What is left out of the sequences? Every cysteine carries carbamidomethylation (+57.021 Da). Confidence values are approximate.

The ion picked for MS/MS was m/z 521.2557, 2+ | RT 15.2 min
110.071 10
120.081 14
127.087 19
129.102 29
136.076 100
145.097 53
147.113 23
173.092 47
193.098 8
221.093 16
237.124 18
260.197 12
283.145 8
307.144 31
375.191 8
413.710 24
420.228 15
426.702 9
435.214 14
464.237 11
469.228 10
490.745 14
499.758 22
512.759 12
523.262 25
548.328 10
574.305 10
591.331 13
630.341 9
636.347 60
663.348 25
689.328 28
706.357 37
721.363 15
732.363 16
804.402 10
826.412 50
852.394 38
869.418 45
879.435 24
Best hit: ATYDK(+43.01)LCK
Reliability: 90%
Alternative assignments: nothing close
Calculated monoisotopic mass: 1040.4961 Da
Matched intensity: 52%
Source protein: Small ribosomal subunit protein eS25 (RPS25, P62851)
Residues: 53-60
Precursor neutral mass: 1040.497 Da
Fragment assignments: y1+ +K 147.113, y2+ +C 307.144, y3+ +L 420.228, y4+ +K(+43.01) 591.331, y5+ +D 706.357, y6+ +Y 869.418, y6++ 435.214, b2+ +AT 173.092, y1-H2O+ 129.102, y4-NH3+ 574.305, y5-NH3+ 689.328, y6-NH3+ 852.394, y6-NH3++ 426.702, a2+ 145.097, immonium Y 136.076

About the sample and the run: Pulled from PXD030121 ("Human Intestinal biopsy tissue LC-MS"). Organism of origin: Homo sapiens. The sample: material: colon biopsy tissue; clinical group: severe ulcerative colitis; treatment: none (no infliximab history). Protease used: trypsin. Fragment spectra were generated by HCD and measured on Orbitrap Exploris 480.